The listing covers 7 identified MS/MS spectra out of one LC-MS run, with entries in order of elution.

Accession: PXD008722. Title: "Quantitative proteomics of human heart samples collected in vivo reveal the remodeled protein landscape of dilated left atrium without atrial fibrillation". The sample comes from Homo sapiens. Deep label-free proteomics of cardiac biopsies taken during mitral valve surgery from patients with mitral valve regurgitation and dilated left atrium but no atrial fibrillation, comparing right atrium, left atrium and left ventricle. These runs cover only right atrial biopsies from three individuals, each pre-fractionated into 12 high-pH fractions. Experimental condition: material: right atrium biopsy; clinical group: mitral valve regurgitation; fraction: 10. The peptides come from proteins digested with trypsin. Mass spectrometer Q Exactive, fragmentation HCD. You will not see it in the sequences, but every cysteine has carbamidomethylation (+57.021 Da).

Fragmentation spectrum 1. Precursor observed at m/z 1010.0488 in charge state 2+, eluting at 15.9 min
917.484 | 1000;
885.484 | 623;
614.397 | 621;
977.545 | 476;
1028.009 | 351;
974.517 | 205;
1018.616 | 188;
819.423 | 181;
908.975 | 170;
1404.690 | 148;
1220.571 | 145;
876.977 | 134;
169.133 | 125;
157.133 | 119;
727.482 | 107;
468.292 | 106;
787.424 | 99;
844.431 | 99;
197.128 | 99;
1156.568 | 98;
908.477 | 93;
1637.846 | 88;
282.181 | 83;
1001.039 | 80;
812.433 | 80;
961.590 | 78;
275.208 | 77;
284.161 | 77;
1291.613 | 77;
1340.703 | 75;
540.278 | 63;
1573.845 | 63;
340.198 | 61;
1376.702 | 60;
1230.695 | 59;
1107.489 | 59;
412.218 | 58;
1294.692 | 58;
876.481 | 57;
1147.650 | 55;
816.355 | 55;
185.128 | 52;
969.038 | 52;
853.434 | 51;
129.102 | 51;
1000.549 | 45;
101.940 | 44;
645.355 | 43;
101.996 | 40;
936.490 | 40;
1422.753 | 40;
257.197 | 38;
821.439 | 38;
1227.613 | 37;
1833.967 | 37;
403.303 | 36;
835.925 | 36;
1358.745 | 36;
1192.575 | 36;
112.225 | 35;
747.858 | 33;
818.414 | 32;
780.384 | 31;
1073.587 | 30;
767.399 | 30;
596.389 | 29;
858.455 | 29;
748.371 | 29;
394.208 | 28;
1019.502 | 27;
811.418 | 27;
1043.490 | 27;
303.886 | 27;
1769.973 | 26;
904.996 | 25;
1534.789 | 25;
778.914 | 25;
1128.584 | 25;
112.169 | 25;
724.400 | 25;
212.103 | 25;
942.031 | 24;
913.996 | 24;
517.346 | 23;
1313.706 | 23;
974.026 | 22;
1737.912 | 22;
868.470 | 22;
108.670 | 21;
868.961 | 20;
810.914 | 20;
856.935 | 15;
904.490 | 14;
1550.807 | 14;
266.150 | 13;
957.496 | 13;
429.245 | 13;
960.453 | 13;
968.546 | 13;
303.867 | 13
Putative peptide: AIPVSQQM[Oxidation]EGPHLPNKKK at M+1, probability 99%
Explained intensity: 72%
Cleavages seen: 16 of 17
Source protein: Calpastatin (CAST, P20810)
Position in protein: 8-25
Peak identities: {"y1-H2O": 129.102, "a2": 157.133, "PV-CO internal": 169.133, "b2": 185.128, "PV internal": 197.128, "PN internal": 212.103, "y2-H2O": 257.197, "PVS-H2O internal": 266.150, "y2": 275.208, "b3": 282.181, "PVS internal": 284.161, "PNK internal": 340.198, "y3": 403.303, "PVSQ internal": 412.218, "PNKK internal": 468.292, "y4": 517.346, "PVSQQ internal": 540.278, "y5": 614.397, "b7": 724.400, "y6": 727.482, "y13-NH3++": 767.399, "y14-CH4SO++": 787.424, "y14-NH3++": 810.914, "y14-NH3++ isotope": 811.418, "y14++": 819.423, "y15++": 868.961, "y16-CH4SO++": 885.484, "y16-H2O++": 908.477, "y16-NH3++": 908.975, "y16++": 917.484, "b17++": 936.490, "y17-CH4SO++": 942.031, "y8": 961.590, "y17++": 974.026, "parent-CH4SO++": 977.545, "parent-H2O++": 1000.549, "parent-NH3++": 1001.039, "y9": 1018.616, "y10": 1147.650, "b12-CH4SO": 1227.613, "y11-CH4SO": 1230.695, "b12": 1291.613, "y11": 1294.692, "b13-CH4SO": 1340.703, "y12-CH4SO": 1358.745, "a13": 1376.702, "b13": 1404.690, "y12": 1422.753, "y13": 1550.807, "y14-CH4SO": 1573.845, "y14": 1637.846, "y16-CH4SO": 1769.973, "y16": 1833.967}

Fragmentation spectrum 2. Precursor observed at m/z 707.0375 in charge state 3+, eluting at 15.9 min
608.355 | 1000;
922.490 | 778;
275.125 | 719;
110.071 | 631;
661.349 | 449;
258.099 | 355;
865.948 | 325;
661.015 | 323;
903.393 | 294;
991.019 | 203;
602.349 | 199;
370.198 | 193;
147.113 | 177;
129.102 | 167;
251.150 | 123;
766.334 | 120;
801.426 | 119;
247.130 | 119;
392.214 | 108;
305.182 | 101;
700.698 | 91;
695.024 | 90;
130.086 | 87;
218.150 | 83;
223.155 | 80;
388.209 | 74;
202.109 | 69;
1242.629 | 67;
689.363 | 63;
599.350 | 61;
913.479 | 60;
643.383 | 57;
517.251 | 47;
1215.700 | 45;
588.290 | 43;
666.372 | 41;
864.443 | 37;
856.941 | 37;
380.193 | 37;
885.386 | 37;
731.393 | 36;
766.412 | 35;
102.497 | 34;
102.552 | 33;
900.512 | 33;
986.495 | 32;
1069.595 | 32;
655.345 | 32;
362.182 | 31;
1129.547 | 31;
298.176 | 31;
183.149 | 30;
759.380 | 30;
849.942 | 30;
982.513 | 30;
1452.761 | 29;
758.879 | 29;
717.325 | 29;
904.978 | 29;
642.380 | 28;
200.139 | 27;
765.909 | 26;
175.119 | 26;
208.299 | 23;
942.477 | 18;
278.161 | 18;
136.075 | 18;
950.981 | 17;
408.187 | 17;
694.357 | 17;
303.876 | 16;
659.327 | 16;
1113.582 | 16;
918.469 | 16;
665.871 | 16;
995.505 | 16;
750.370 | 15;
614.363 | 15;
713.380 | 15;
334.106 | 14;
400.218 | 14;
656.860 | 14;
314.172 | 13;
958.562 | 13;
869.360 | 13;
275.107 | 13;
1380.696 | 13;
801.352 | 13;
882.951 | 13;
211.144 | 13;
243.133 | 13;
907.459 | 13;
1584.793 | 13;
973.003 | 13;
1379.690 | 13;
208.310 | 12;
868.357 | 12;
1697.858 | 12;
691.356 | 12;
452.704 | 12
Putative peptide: HHLEAAEDTRVKEPLSSAK at M+1, probability 99%
Explained intensity: 82%
Cleavages seen: 15 of 18
Source protein: Cardiomyopathy-associated protein 5 (CMYA5, Q8N3K9)
Position in protein: 2871-2889
Peak identities: {"H immonium": 110.071, "y1-H2O": 129.102, "y1-NH3": 130.086, "y1": 147.113, "PL-CO internal": 183.149, "y2-H2O": 200.139, "PL internal": 211.144, "y2": 218.150, "HL-CO internal": 223.155, "LE internal": 243.133, "a2": 247.130, "HL internal": 251.150, "b2": 275.125, "PLS internal": 298.176, "y3": 305.182, "LEA internal": 314.172, "HLE-H2O internal": 362.182, "b3-H2O": 370.198, "HLE internal": 380.193, "b3": 388.209, "y4": 392.214, "b4": 517.251, "b5": 588.290, "y11-H2O++": 599.350, "y6": 602.349, "y11++": 608.355, "y12-H2O++": 656.860, "b6": 659.327, "y18+++": 661.015, "y18+++ isotope": 661.349, "y12++": 665.871, "y12++ isotope": 666.372, "b12++": 694.357, "parent-H2O+++": 700.698, "y7-H2O": 713.380, "y7": 731.393, "b13-NH3++": 750.370, "b13++": 758.879, "b13++ isotope": 759.380, "y14++": 765.909, "y14++ isotope": 766.412, "y15++": 801.426, "y16-H2O++": 856.941, "y16++": 865.948, "b8-H2O": 885.386, "b8": 903.393, "b16++": 907.459, "y17-H2O++": 913.479, "y17++": 922.490, "b17++": 950.981, "y9": 958.562, "y18-NH3++": 982.513, "b18++": 986.495, "y18++": 991.019, "y11": 1215.700}

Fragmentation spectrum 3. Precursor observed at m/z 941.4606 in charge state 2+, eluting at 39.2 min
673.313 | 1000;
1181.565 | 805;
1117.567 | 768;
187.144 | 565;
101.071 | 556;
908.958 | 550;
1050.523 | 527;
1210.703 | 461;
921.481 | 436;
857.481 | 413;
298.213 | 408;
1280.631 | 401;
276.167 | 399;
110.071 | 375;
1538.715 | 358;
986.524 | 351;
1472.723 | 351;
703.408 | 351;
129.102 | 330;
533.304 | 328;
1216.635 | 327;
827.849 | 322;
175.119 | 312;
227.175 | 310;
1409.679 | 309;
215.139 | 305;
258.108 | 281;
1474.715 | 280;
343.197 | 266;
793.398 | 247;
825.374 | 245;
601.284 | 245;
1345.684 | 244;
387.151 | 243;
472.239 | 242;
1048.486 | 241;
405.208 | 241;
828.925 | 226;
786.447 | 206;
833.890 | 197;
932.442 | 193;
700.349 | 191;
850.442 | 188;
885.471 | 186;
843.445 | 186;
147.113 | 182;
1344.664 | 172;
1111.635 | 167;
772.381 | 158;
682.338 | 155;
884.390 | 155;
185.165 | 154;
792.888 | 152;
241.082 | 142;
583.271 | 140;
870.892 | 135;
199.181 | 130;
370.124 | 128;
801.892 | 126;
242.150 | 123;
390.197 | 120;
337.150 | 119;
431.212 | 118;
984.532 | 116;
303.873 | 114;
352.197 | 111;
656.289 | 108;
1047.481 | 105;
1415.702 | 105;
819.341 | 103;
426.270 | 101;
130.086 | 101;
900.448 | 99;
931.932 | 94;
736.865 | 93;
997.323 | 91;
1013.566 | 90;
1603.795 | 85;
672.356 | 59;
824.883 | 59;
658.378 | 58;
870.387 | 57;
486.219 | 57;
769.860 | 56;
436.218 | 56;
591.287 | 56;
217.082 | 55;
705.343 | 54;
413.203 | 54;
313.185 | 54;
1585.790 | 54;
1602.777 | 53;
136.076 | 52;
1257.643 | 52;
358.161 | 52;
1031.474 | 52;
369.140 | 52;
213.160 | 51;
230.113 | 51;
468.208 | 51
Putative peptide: TLQEEVMEAM[Oxidation]GIKETR at M+1, probability 99%
Explained intensity: 57%
Cleavages seen: 13 of 15
Source protein: Large ribosomal subunit protein uL24m (MRPL24, Q96A35)
Position in protein: 193-208
Peak identities: {"Q immonium": 101.071, "y1": 175.119, "a2": 187.144, "b2": 215.139, "y2": 276.167, "b3": 343.197, "EEV internal": 358.161, "QEE-H2O internal": 369.140, "QEE internal": 387.151, "y3": 405.208, "b4": 472.239, "QEEV internal": 486.219, "y4": 533.304, "b5-H2O": 583.271, "y10++": 591.287, "b5": 601.284, "a6": 672.356, "b6-H2O": 682.338, "b6": 700.349, "y6": 703.408, "y12++": 705.343, "y13++": 769.860, "y7-CH4SO": 786.447, "y14-CH4SO++": 801.892, "y14-H2O++": 824.883, "y14-NH3++": 825.374, "y14++": 833.890, "y7": 850.442, "y8-CH4SO": 857.481, "parent-CH4SO++": 908.958, "y8": 921.481, "parent-NH3++": 932.442, "y9-CH4SO": 986.524, "b9": 1031.474, "y9": 1050.523, "y10-CH4SO": 1117.567, "y10": 1181.565, "y11-CH4SO": 1216.635, "y11": 1280.631, "y12-CH4SO": 1345.684, "y12": 1409.679, "y13-CH4SO": 1474.715, "y13": 1538.715, "y14-CH4SO": 1602.777}

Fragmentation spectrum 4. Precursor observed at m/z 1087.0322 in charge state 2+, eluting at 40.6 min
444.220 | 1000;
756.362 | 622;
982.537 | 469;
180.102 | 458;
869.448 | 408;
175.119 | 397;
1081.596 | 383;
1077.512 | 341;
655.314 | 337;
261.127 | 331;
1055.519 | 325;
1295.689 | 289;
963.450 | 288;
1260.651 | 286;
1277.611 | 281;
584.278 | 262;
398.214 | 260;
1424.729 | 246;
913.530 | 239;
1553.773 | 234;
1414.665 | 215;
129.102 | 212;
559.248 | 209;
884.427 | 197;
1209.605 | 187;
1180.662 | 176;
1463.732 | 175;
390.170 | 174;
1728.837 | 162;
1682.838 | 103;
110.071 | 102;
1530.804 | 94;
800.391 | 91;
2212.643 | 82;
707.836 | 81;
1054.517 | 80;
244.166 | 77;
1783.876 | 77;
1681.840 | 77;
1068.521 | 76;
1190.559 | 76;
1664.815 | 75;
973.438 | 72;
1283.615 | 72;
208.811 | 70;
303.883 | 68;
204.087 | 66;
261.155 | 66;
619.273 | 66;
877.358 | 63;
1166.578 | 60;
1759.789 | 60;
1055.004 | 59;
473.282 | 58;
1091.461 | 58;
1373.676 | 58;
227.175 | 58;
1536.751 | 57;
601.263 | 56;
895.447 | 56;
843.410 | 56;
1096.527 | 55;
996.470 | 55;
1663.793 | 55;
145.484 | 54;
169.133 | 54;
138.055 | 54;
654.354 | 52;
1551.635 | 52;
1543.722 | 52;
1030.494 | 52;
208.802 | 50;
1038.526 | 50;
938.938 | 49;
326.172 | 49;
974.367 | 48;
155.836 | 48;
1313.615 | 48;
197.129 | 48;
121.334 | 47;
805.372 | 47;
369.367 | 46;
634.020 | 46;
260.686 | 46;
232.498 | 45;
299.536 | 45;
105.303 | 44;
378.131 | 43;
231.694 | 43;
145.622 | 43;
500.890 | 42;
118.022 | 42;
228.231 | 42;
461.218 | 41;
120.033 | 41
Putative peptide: LM[Oxidation]ETQEEDVVLLTAGEHNK at M+1, probability 99%
Explained intensity: 43%
Cleavages seen: 15 of 18
Source protein: Aspartate--tRNA ligase, mitochondrial (DARS2, Q6PI48)
Position in protein: 429-447
Peak identities: {"H immonium": 110.071, "y1-H2O": 129.102, "b2-CH4SO": 197.129, "b2": 261.127, "y2": 261.155, "b3-CH4SO": 326.172, "M[Oxidation]ET internal": 378.131, "b3": 390.170, "y3": 398.214, "y5": 584.278, "b5-H2O": 601.263, "b5": 619.273, "y6": 655.314, "y7": 756.362, "y8": 869.448, "b7": 877.358, "b8-H2O": 974.367, "y9": 982.537, "parent-H2O++": 1077.512, "y10": 1081.596, "b9": 1091.461, "y11": 1180.662, "y12": 1295.689, "y13": 1424.729, "y14-NH3": 1536.751, "y14": 1553.773, "y15-NH3": 1664.815, "y15": 1681.840, "y15 isotope": 1682.838}

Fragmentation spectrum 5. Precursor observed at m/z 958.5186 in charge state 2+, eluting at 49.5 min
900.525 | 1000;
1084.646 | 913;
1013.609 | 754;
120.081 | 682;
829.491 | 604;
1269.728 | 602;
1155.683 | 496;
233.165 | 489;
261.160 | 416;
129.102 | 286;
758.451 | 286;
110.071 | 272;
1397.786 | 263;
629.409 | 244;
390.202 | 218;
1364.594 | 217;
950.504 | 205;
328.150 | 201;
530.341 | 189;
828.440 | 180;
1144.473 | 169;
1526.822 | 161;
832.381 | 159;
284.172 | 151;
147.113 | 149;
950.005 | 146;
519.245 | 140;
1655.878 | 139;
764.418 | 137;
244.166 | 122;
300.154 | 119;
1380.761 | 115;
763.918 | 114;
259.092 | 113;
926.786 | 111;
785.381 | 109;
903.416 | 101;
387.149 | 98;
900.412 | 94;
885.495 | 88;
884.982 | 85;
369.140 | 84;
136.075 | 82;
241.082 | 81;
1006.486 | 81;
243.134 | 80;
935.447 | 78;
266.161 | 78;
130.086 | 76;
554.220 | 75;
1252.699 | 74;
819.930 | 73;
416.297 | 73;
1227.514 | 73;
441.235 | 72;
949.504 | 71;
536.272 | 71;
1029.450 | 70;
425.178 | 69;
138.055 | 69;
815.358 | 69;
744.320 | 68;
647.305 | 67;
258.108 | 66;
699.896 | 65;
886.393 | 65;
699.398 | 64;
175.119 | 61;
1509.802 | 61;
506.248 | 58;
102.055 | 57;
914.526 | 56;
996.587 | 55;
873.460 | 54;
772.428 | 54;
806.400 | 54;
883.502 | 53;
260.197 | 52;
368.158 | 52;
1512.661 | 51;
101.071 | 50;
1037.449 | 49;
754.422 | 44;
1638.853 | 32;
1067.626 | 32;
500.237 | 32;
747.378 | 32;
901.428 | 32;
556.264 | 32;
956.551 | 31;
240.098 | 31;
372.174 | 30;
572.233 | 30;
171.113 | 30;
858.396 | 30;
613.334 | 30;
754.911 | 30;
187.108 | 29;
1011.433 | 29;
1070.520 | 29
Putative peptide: FLEQ[Deamidated]QNAALAAEVNRLK, probability 99%
Explained intensity: 77%
Cleavages seen: 16 of 16
Source protein: Desmin (DES, P17661)
Position in protein: 128-144
Peak identities: {"Q immonium": 101.071, "E immonium": 102.055, "F immonium": 120.081, "y1-H2O": 129.102, "y1-NH3": 130.086, "y1": 147.113, "a2": 233.165, "EQ[Deamidated]-H2O internal": 241.082, "LE internal": 243.134, "Q[Deamidated]Q internal": 258.108, "EQ[Deamidated] internal": 259.092, "y2": 260.197, "b2": 261.160, "AEV internal": 300.154, "EQ[Deamidated]Q-H2O internal": 369.140, "LEQ[Deamidated] internal": 372.174, "EQ[Deamidated]Q internal": 387.149, "b3": 390.202, "y3": 416.297, "LEQ[Deamidated]Q internal": 500.237, "b4": 519.245, "y4": 530.341, "y5": 629.409, "b5": 647.305, "y13++": 699.398, "y13++ isotope": 699.896, "b6-NH3": 744.320, "y14-H2O++": 754.911, "y6": 758.451, "y14++": 763.918, "y14++ isotope": 764.418, "b7-NH3": 815.358, "y15++": 828.440, "y7": 829.491, "b7": 832.381, "y8-NH3": 883.502, "y16++": 884.982, "b8-NH3": 886.393, "y8": 900.525, "b8": 903.416, "parent-H2O++": 949.504, "parent-NH3++": 950.005, "parent-NH3++ isotope": 950.504, "y9-NH3": 996.587, "y9": 1013.609, "y10-NH3": 1067.626, "b10-NH3": 1070.520, "y10": 1084.646, "y11": 1155.683, "y12-NH3": 1252.699, "y12": 1269.728, "y13-NH3": 1380.761, "y13": 1397.786, "y14-NH3": 1509.802, "y14": 1526.822, "y15": 1655.878}

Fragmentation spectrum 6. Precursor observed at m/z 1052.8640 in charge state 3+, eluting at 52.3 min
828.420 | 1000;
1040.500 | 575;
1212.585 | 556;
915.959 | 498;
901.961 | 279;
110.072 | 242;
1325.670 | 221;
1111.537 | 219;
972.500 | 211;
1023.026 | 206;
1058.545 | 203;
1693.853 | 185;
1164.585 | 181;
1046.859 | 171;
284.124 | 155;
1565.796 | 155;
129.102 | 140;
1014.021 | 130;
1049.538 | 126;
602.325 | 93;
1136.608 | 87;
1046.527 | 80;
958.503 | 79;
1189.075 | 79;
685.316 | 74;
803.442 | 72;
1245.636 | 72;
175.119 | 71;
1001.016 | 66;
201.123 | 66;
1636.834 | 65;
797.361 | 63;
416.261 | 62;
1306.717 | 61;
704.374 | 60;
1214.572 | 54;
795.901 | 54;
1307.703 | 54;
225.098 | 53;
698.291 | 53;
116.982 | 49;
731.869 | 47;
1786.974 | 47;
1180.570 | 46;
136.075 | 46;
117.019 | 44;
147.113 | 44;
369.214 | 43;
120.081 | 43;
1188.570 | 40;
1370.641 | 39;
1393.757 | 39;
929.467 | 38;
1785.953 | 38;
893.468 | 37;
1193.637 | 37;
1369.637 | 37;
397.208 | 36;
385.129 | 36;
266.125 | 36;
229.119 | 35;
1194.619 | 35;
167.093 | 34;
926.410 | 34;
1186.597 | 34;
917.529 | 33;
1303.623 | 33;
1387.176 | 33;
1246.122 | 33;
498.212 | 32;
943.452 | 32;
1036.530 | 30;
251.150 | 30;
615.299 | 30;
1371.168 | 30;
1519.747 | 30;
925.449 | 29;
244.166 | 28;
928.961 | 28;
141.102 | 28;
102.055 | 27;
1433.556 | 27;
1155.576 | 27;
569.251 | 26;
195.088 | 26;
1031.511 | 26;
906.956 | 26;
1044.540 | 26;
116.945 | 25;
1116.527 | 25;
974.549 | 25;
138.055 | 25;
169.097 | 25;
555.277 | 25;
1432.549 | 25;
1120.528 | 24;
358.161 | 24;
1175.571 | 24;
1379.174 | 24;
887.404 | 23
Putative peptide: ARIYAEVLGYGLSGDAGHITAPDPEGEGALR at M+1, probability 99%
Explained intensity: 72%
Cleavages seen: 19 of 30
Source protein: 3-oxoacyl-[acyl-carrier-protein] synthase, mitochondrial (OXSM, Q9NWU1)
Position in protein: 296-326
Peak identities: {"E immonium": 102.055, "H immonium": 110.072, "Y immonium": 136.075, "AP-CO internal": 141.102, "GH-CO internal": 167.093, "AP internal": 169.097, "y1": 175.119, "GH internal": 195.088, "LS internal": 201.123, "EV internal": 229.119, "HI internal": 251.150, "AGH internal": 266.125, "APD internal": 284.124, "y4": 416.261, "y6": 602.325, "b6": 704.374, "y14++": 731.869, "y16++": 795.901, "b7": 803.442, "y8": 828.420, "b18-H2O++": 906.956, "b18++": 915.959, "y9": 943.452, "b19++": 972.500, "b20-H2O++": 1014.021, "b20++": 1023.026, "y10": 1040.500, "parent-H2O+++": 1046.527, "parent-NH3+++": 1046.859, "b21-H2O++": 1049.538, "b21++": 1058.545, "y11": 1111.537, "y23++": 1120.528, "b10": 1136.608, "b23-H2O++": 1155.576, "b23++": 1164.585, "b11": 1193.637, "y12": 1212.585, "b12": 1306.717, "y13": 1325.670, "b13": 1393.757, "y15": 1519.747, "b15": 1565.796, "b16": 1636.834, "b17": 1693.853}

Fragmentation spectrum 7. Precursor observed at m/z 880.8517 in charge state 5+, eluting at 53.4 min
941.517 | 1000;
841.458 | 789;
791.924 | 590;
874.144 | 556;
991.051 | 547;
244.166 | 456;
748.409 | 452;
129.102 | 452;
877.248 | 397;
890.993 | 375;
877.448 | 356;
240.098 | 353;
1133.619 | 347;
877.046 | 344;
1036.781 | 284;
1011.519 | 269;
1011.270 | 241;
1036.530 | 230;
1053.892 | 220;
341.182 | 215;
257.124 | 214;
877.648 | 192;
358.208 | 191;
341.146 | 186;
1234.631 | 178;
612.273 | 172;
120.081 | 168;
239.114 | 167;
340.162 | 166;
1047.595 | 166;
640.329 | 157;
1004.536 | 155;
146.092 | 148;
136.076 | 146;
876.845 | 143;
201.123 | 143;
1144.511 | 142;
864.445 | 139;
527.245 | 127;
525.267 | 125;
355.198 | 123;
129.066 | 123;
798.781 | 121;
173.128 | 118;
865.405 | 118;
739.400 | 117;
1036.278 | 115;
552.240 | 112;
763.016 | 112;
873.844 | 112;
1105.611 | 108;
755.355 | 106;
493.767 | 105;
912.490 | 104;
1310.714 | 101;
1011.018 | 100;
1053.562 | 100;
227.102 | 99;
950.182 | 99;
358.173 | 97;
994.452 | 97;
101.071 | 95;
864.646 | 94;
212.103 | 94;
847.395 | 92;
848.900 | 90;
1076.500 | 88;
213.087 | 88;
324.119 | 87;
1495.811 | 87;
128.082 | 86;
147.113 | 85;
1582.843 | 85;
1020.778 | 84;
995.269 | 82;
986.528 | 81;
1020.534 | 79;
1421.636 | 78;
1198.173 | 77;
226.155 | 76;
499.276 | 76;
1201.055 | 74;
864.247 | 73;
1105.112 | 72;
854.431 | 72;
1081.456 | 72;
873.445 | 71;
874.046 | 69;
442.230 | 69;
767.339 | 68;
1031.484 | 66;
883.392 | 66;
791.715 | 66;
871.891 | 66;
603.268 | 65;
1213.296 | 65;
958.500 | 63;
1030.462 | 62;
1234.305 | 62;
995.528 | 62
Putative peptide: QQTPDKPSPNM[Oxidation]FYIDPEKGDIVTVVSPALLDRETLENPK at M+2, probability 95%
Explained intensity: 77%
Cleavages seen: 22 of 38
Source protein: Cadherin-13 (CDH13, P55290)
Position in protein: 288-326
Peak identities: {"a1": 101.071, "F immonium": 120.081, "y1-H2O": 129.102, "Y immonium": 136.076, "y1": 147.113, "VT-CO internal": 173.128, "VT internal": 201.123, "PN internal": 212.103, "PD internal": 213.087, "y2-H2O": 226.155, "PE internal": 227.102, "b2-H2O": 239.114, "b2-NH3": 240.098, "y2": 244.166, "b2": 257.124, "b3-H2O": 340.162, "b3-NH3": 341.146, "y3-NH3": 341.182, "PEK internal": 355.198, "b3": 358.173, "y3": 358.208, "TPDK internal": 442.230, "y8++": 493.767, "y13+++": 499.276, "PDKPS internal": 525.267, "PEKGD internal": 527.245, "b5-H2O": 552.240, "b11-NH3++": 612.273, "PEKGDI internal": 640.329, "y13-H2O++": 739.400, "y13++": 748.409, "b13-NH3++": 767.339, "y14++": 791.924, "y22+++": 798.781, "y15++": 841.458, "b8-NH3": 865.405, "y24+++": 874.144, "parent-H2O^5": 876.845, "parent-NH3^5": 877.046, "parent-NH3^5 isotope": 877.248, "parent-NH3^5 2nd isotope": 877.448, "parent-NH3^5 3rd isotope": 877.648, "y16++": 890.993, "y25+++": 912.490, "y17++": 941.517, "y26+++": 950.182, "y8": 986.528, "y18++": 991.051, "y27+++": 1004.536, "y19++": 1047.595, "y28+++": 1053.562, "y28+++ isotope": 1053.892, "b10-NH3": 1076.500, "y20++": 1105.112, "y20++ isotope": 1105.611, "y21++": 1133.619, "b20-NH3++": 1144.511, "b21-NH3++": 1201.055, "y33+++": 1234.305, "y33+++ isotope": 1234.631, "y24++": 1310.714, "y13": 1495.811, "y14": 1582.843}